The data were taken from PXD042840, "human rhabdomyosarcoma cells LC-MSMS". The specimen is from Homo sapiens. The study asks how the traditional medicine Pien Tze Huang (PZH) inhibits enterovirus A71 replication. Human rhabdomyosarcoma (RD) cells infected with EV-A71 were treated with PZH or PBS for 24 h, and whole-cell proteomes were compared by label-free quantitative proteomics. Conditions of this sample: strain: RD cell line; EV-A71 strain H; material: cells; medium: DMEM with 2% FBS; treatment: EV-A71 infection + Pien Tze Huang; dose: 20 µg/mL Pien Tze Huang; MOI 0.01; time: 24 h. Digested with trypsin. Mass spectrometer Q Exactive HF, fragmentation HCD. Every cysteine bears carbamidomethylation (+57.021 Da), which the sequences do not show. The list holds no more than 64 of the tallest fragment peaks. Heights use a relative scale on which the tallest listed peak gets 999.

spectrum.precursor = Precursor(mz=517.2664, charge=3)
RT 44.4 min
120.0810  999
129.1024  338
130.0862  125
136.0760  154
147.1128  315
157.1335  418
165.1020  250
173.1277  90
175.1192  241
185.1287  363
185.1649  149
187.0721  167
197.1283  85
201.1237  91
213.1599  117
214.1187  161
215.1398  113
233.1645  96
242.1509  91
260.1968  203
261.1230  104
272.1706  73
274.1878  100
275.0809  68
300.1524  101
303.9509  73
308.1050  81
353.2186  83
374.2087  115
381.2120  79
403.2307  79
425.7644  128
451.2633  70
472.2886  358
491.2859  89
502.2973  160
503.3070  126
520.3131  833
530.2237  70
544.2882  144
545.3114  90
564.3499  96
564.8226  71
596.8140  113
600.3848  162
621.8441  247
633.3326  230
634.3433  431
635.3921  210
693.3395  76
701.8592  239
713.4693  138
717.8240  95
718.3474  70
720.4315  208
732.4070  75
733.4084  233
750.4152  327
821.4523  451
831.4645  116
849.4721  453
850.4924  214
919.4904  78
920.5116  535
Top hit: FCNFMHLKPISR
Posterior probability: 0.99
Formula: C70H108N20O16S2; Monoisotopic mass: 1548.7694 Da; Precursor error: +5.2 ppm; Explained intensity: 23%; Backbone bonds with an ion: 9 of 11; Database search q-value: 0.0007; Precursor neutral mass: 1548.777 Da; Cleavage: one end was not made by the enzyme; Stretches of unproven order: P9-S11
Interpreted peaks: 120.0810 F immonium, 472.2886 y4, 621.8441 y10++, 175.1192 y1, 701.8592 y11++, 600.3848 y5, 713.4693 y6, 425.7644 y7++, 491.2859 y8++, 308.1050 b2, 693.3395 y11-NH3++, 564.8226 y9++